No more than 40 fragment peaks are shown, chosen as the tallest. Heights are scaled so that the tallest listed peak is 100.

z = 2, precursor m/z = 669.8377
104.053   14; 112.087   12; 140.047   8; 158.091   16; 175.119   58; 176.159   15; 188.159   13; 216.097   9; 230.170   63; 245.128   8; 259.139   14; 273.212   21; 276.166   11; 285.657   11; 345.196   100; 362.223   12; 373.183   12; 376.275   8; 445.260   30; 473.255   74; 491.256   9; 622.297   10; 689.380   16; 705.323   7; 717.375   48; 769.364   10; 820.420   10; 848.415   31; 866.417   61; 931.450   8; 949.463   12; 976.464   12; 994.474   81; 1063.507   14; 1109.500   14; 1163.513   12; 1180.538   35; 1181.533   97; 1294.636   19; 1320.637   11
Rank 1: [TMT6plex]-DQPFMTNTR (confident, 99%)
Modifications: a TMT 6/10/11-plex tag on the N-terminus | Molecular formula: C54[13C]4H92N15[15N]O18S | Mass error: +0.6 ppm | Cleavages seen: 8 of 8 | Taxon: Nematostella vectensis | Precursor neutral mass: 1337.661 Da | Order not fixed by the main ion series: none
Ions assigned:
175.119,y1
276.166,y2
491.256,y4
622.297,y5
769.364,y6
866.417,y7
994.474,y8
345.196,b1
473.255,b2
717.375,b4
848.415,b5
949.463,b6
1063.507,b7
158.091,y1-NH3
259.139,y2-NH3
373.183,y3-NH3
976.464,y8-H2O
931.450,b6-H2O
445.260,a2
689.380,a4
820.420,a5
216.097,internal TN
245.128,internal PF
104.053,immonium M
112.087,immonium R-NH3
230.170,tag ion

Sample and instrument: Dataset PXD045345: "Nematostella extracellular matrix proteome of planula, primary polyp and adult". Biological source: Nematostella vectensis. Sample conditions: material: decellularized mesoglea (extracellular matrix). Enzymatic digestion was performed using trypsin. Instrument used: Q Exactive.